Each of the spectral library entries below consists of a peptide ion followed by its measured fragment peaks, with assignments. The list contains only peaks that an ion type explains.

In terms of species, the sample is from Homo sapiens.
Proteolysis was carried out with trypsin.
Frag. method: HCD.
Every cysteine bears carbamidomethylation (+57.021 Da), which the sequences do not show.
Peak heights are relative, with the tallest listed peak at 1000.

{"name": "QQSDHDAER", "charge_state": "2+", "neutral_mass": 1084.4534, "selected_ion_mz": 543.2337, "mz": [84.0454,101.0714,110.0719,112.0875,158.0934,175.1194,239.1134,240.0986,253.0927,257.1250,304.1621,314.1461,371.6570,375.1985,415.1764,441.1709,470.1992,470.6909,490.2298,534.2291,534.7242,579.2122,627.2858,694.2493,742.3120,829.3461], "intensity": [139,124,137,186,67,471,161,233,48,61,79,220,45,318,135,111,46,108,251,677,1000,47,310,77,62,303], "ion": ["immonium E-H2O","a1","immonium H","immonium R-NH3","y1-NH3","y1","b2-H2O","b2-NH3","int(DH)","b2","y2","y5^2","y6^2","y3","y7^2","b4-H2O","y8-H2O^2","y8-NH3^2","y4","precursor-H2O^2","precursor-NH3^2","b5-NH3","y5","b6-NH3","y6","y7"]}
Estimated confidence: very high

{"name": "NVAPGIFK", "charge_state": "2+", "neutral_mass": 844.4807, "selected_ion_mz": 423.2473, "mz": [70.0660,72.0816,84.0816,86.0972,87.0561,120.0814,127.0871,129.1028,130.0869,141.1023,143.1185,147.1131,155.0824,169.0977,171.1135,186.1243,214.1192,226.1195,268.1668,281.1745,294.1817,339.2039,561.3412,632.3793], "intensity": [435,493,249,1000,71,305,49,279,118,102,214,225,46,89,63,387,125,45,54,62,86,25,97,140], "ion": ["immonium P","immonium V","immonium K-NH3","immonium L/I","a1","immonium F","int(PG-CO)","y1-H2O","y1-NH3","int(AP-CO)","int(VA-CO)","y1","int(PG)","int(AP)","int(VA)","a2","b2","int(APG)","int(VAP)","y5^2","y2","int(APGI)","y5","y6"]}
Estimated confidence: high

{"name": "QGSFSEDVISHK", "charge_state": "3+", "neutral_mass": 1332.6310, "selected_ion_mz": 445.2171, "mz": [101.0715,102.0557,110.0720,120.0813,129.1027,130.0868,147.1132,169.0617,266.1606,284.1724,332.1096,353.1970,371.2043,402.1769,457.7332,484.2894,583.3585,698.3844,733.2787,914.4577], "intensity": [138,375,438,1000,388,195,333,80,97,208,101,77,428,103,156,397,112,247,220,79], "ion": ["a1","immonium E","immonium H","immonium F","y1-H2O","y1-NH3","y1","b2-NH3","y2-H2O","y2","int(SED)","y3-H2O","y3","b4-H2O","y8^2","y4","y5","y6","b7-H2O","y8"]}
Estimated confidence: very high

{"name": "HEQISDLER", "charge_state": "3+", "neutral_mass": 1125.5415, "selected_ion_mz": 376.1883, "mz": [84.0452,86.0972,88.0402,101.0717,102.0557,110.0719,112.0875,158.0925,173.1290,175.1196,183.1128,201.1239,267.1099,304.1637,329.1826,346.6510,395.1678,417.2469,508.2565,532.2729,619.3081], "intensity": [65,1000,18,40,28,74,20,13,81,83,12,73,34,26,109,11,48,41,12,40,29], "ion": ["immonium E-H2O","immonium L/I","immonium D","immonium Q","immonium E","immonium H","immonium R-NH3","y1-NH3","int(IS-CO)","y1","int(IS-H2O)","int(IS)","b2","y2","int(QIS)","b6-H2O^2","b3","y3","b4","y4","y5"]}
Estimated confidence: very high

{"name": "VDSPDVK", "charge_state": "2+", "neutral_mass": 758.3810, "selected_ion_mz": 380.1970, "mz": [70.0660,72.0816,84.0816,88.0402,129.1028,130.0868,147.1133,157.0973,185.0931,187.1085,213.0876,215.1033,246.1819,282.1091,300.1198,312.1561,361.2096,371.1967,399.1888,415.1485,458.2626,545.2944,642.3146,660.3208], "intensity": [183,1000,215,34,228,105,193,17,22,111,88,118,180,23,81,33,31,70,25,19,59,100,20,70], "ion": ["immonium P","immonium V","immonium K-NH3","immonium D","y1-H2O","y1-NH3","y1","int(SP-CO)","int(SP)","a2","int(PD)","b2","y2","int(DSP-H2O)","int(DSP)","int(PDV)","y3","precursor-H2O^2","b4","int(DSPD)","y4","y5","y6-H2O","y6"]}
Estimated confidence: very high

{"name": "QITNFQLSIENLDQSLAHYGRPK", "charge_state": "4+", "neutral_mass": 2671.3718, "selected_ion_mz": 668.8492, "mz": [197.1287,201.1238,214.1543,215.1390,216.0986,242.1501,244.0942,244.1656,357.1761,439.2327,457.2908,514.7899,570.3079,578.8145,586.3055,587.2839,604.3118,620.3538,636.3287,692.8719,714.3607,715.3458,732.3692,741.3785,749.8925,757.4144,805.4114,805.9080,814.4144,828.4445,870.9521,914.4740,941.5349,1028.5668,1156.6320,1271.6505], "intensity": [227,377,201,196,200,330,158,272,163,176,230,161,251,304,193,364,292,329,533,333,218,234,354,196,722,503,317,428,1000,568,569,852,211,289,218,215], "ion": ["int(IT-H2O)","int(LS)","a2","int(IT)","int(TN)","b2","int(EN)","y2","int(IEN)","b4-H2O","y4","y9^2","y10-NH3^2","y10^2","b5-H2O","b5-NH3","b5","y5","y11^2","y12^2","b6-H2O","b6-NH3","b6","y13-NH3^2","y13^2","y6","y14-H2O^2","y14-NH3^2","y14^2","y7","y15^2","y16^2","y8","y9","y10","y11"]}
Estimated confidence: very high